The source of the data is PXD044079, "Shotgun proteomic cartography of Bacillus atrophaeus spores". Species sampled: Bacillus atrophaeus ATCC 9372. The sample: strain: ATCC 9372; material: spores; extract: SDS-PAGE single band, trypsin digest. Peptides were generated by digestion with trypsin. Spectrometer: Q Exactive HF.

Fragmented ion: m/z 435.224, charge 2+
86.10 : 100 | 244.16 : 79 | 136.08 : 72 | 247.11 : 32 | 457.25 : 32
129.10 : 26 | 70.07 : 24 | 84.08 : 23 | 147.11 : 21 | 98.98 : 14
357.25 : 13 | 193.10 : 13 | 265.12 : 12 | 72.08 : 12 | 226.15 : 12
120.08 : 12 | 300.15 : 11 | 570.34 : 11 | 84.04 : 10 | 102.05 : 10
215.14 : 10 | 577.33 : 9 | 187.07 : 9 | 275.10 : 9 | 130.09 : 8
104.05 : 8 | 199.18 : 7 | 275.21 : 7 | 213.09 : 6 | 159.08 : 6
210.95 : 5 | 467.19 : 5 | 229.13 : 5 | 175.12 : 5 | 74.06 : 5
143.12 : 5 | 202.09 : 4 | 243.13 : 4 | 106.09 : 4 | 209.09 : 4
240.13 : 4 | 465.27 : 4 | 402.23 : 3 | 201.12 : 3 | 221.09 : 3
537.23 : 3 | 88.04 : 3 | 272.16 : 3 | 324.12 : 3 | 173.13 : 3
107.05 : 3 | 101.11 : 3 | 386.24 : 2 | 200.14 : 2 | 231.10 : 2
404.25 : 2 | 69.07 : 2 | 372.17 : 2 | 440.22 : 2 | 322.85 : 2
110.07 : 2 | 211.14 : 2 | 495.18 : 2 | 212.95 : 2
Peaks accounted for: 147.11: y1 +K; 244.16: y2 +P; 357.25: y3 +I; 577.33: y5 +GY; 129.10: y1-H2O; 130.09: y1-NH3; 226.15: y2-H2O; 275.10: b2-H2O; 495.18: b4-H2O; 102.05: a1; 265.12: a2; 193.10: internal YG-CO; 211.14: internal IP; 221.09: internal YG; 70.07: imm. P; 84.04: imm. E-H2O; 84.08: imm. K-NH3; 86.10: imm. L/I; 101.11: imm. K; 136.08: imm. Y
Candidates, best first:
1. EYGYIPK (fairly confident, 95%)
Chemical formula: C42H60N8O12
Bond coverage: 4 of 6
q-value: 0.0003
Protein: 6-phospho-alpha-glucosidase (BATR1942_01695, A0ABN3Z6S0)
Protein positions: 227-233
Species: Bacillus atrophaeus
Order not shown by the fragments: E1-Y2, G3-Y4